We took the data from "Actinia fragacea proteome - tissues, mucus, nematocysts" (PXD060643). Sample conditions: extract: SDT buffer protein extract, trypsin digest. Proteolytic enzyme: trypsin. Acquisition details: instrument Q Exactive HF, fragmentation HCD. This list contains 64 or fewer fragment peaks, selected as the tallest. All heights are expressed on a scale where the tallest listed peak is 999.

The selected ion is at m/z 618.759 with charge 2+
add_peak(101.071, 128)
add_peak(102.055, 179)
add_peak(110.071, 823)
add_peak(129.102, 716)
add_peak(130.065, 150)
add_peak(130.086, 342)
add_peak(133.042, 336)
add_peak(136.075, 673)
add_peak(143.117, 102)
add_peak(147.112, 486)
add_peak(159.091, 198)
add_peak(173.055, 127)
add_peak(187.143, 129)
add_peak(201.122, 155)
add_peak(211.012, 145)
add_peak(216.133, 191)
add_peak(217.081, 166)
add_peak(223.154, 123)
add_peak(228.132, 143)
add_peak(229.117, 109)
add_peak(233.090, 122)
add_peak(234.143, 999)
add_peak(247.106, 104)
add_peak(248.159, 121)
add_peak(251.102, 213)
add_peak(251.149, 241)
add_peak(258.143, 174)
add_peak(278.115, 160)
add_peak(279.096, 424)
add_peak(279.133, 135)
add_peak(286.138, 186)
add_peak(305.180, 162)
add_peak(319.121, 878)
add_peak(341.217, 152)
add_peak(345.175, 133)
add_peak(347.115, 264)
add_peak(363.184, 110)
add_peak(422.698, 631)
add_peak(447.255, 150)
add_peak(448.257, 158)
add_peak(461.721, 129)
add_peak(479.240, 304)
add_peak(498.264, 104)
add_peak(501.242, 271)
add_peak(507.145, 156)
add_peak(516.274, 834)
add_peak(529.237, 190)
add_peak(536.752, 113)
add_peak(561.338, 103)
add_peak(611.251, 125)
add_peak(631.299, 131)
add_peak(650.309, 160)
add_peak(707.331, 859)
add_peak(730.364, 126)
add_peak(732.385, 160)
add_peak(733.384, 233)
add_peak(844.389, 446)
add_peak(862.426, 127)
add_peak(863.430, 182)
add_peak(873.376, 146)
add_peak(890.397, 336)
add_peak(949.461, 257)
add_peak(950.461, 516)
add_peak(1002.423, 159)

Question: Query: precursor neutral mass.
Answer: 1235.503 Da, where the mass equals 2 times (m/z − 1.00728).

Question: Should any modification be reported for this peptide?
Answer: Yes, the peptide has carbamidomethylation on C1 and carbamidomethylation on C3.

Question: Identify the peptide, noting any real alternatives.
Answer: C[Carbamidomethyl]WC[Carbamidomethyl]VDPNTGK
Posterior probability: 0.98

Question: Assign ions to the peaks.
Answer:
319.121 → a_2
516.274 → y_5
129.102 → y_1-H2O
147.112 → y_1
130.086 → y_1-NH3
890.397 → y_8
133.042 → a_1
347.115 → b_2
159.091 → imm(W)
305.180 → y_3
507.145 → b_3
873.376 → y_8-NH3
631.299 → y_6
730.364 → y_7
498.264 → y_5-H2O

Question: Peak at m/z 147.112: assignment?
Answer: The identity of the m/z 147.112 peak is y_1: the last residue (K), charge 1+.

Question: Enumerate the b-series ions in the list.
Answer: b2 and b3.